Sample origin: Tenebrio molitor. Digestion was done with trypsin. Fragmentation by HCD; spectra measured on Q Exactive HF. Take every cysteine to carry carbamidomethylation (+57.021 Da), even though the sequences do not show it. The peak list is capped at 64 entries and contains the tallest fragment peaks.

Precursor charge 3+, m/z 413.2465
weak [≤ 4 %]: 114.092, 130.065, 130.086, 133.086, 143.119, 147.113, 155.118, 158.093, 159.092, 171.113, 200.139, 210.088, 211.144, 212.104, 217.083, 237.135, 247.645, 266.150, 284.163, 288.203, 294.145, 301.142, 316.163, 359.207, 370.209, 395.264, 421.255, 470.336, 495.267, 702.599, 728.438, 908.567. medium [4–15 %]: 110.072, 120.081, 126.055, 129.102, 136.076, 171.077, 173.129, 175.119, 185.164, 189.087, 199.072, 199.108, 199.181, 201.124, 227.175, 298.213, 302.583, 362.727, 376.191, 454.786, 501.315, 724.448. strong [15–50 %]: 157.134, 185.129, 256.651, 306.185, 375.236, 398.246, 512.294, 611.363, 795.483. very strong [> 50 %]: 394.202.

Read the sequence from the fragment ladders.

Since the precursor at m/z 413.2465 has charge 3+, its neutral mass is 1236.718 Da.

y ions, from the C-terminus, starting at water plus a proton (19.018):
y1 175.119: +156.101 = R
y2 288.203: +113.084 = L/I
y3 375.236: +87.033 = S
y4 512.294: +137.058 = H
y5 611.363: +99.069 = V
y6 724.448: +113.085 = L/I
y7 795.483: +71.035 = A
y8 908.567: +113.084 = L/I
Whole peptide (MH+) minus the last y ion: 329.16 = residues left unassigned

The steps fix <329.16>LALVHSLR, where a mass stands for residues that they leave open. Any L could be I.

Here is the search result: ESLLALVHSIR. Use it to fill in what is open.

329.16: ESL, 329.159 by calculation
Whole peptide: calculated 1236.719 Da, measured 1236.718.

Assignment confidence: very strong, 99%
Labelled peaks: 110.072 (immonium H) | 157.134 (internal-LA-CO) | 158.093 (y1-NH3) | 173.129 (internal-SL-CO) | 175.119 (y1) | 185.129 (internal-LA) | 189.087 (a2) | 199.072 (b2-H2O) | 199.181 (internal-LL-CO) | 201.124 (internal-SL) | 217.083 (b2) | 227.175 (internal-LL) | 237.135 (internal-VH) | 247.645 (y4-H2O^2+) | 256.651 (y4^2+) | 288.203 (y2) | 298.213 (internal-LLA) | 306.185 (y5^2+) | 362.727 (y6^2+) | 375.236 (y3) | 398.246 (y7^2+) | 421.255 (internal-ALVH) | 454.786 (y8^2+) | 495.267 (y4-NH3) | 512.294 (y4) | 611.363 (y5) | 724.448 (y6) | 795.483 (y7) | 908.567 (y8)